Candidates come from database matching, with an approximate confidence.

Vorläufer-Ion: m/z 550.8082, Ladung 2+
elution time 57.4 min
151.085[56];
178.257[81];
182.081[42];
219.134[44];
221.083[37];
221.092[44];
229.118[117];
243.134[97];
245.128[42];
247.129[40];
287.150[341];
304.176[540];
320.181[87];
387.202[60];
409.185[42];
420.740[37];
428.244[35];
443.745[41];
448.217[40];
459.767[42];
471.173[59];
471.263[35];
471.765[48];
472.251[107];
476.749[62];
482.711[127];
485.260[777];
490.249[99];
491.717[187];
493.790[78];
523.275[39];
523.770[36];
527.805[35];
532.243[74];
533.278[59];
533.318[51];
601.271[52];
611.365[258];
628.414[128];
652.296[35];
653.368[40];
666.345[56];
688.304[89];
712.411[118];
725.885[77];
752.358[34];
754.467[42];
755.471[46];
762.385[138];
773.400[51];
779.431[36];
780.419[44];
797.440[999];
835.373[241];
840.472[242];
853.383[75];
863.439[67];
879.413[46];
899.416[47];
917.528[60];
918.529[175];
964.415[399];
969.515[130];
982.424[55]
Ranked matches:
1. FRPPITQEI (high)
Formula: C51H81N13O14 | Calculated monoisotopic mass: 1099.6026 Da | Share of listed intensity explained: 51% | Observed mass: 1099.602 Da | Residues the ladder does not order: F1-R2, P3-I5
Annotated peaks: y4 = 490.249 | y7 = 797.440 | b2 = 304.176 | b5 = 611.365 | b6 = 712.411 | b7 = 840.472 | b7++ = 420.740 | b8 = 969.515 | b8++ = 485.260 | y2-H2O = 243.134 | y7-H2O = 779.431 | y7-NH3 = 780.419 | b2-NH3 = 287.150 | b8-NH3++ = 476.749 | internal PPITQE = 666.345

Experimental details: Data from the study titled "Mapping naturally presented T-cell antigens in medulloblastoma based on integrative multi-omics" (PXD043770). In terms of species, the sample is from Homo sapiens. The sample: material: brain tumor tissue; clinical group: medulloblastoma; extract: HLA class I immunoprecipitation (W6/32). Peptides analyzed as is, no protease digest. Instrument = Orbitrap Fusion Lumos; fragmentation = CID.